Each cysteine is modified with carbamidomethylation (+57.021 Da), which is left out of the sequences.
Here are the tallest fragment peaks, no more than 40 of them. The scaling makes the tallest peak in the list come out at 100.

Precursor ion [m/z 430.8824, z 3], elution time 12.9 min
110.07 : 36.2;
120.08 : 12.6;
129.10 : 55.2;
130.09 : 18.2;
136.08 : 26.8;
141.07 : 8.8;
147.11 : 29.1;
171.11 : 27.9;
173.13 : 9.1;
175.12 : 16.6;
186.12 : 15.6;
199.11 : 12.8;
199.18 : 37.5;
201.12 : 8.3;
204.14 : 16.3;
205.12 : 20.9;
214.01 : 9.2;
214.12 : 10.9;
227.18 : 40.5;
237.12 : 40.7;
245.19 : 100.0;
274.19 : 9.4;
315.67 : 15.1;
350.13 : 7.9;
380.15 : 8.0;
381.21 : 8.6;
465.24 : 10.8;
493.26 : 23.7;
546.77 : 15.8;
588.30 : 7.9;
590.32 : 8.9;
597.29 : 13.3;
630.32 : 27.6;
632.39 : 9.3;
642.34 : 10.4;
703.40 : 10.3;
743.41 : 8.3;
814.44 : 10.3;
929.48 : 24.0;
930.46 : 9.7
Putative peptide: PTYDALHSTTGK - confident, 99%
Elemental formula: C56H87N15O20 | Precursor mass error: +0.1 ppm | Bonds covered: 9 of 11 | Protein: Sucrase-isomaltase, intestinal (si, A0AC58HWA7) | Position in protein: 1449-1460 | Protein's organism: Danio rerio | Neutral mass: 1289.625 Da | Order not shown by the fragments: S8-T10
Matched peaks:
147.11  y1
204.14  y2
493.26  y5
630.32  y6
315.67  y6^2
743.41  y7
814.44  y8
929.48  y9
465.24  y9^2
546.77  y10^2
597.29  y11^2
199.11  b2
129.10  y1-H2O
130.09  y1-NH3
186.12  y2-H2O
171.11  a2
350.13  YDA internal
380.15  TYD internal
110.07  imm(H)
136.08  imm(Y)

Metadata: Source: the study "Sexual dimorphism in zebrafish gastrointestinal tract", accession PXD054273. The origin of the sample is Danio rerio. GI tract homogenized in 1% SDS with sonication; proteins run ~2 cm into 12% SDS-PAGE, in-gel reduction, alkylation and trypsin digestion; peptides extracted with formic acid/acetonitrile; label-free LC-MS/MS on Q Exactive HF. Sample details: material: gastrointestinal tract. Digestion of the proteins employed trypsin. Fragment spectra were generated by HCD and measured on Q Exactive HF.